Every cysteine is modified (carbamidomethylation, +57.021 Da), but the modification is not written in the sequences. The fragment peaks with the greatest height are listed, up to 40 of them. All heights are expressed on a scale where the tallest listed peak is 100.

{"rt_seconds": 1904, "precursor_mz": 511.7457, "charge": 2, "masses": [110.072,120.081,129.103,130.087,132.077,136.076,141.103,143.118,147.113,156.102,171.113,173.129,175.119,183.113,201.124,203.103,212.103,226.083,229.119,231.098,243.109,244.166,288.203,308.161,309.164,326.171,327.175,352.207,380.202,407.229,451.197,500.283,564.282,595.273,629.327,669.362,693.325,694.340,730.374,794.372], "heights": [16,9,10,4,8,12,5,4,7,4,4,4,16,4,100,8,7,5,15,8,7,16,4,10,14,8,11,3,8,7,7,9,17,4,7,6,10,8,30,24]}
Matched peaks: 175.119 [y1], 451.197 [y3], 564.282 [y4], 693.325 [y5], 794.372 [y6], 229.119 [b2], 500.283 [y4-CH4SO], 629.327 [y5-CH4SO], 730.374 [y6-CH4SO], 201.124 [a2], 203.103 [internal-TE-CO], 231.098 [internal-TE]
Match: DITEIM[Oxidation]ER - confident
Elemental formula: C41H71N11O17S | Error: +1.8 ppm | Explained intensity: 54% | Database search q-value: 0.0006 | Precursor neutral mass: 1021.477 Da | Order taken from the database: D1-I2, M6-E7

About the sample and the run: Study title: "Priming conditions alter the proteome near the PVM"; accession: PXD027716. The biological material was derived from Mus musculus. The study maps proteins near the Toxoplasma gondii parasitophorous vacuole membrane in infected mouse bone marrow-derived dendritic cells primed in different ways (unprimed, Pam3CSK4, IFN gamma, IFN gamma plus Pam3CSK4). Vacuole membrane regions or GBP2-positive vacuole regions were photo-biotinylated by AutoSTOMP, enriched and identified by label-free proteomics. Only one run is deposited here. Conditions of this sample: strain: T. gondii ME49 expressing GFP and luciferase; material: bone marrow-derived dendritic cells; treatment: Toxoplasma gondii infection; time: 2 h post-infection. The enzyme used for digestion was trypsin. How were the spectra acquired? On Q Exactive HF, using HCD.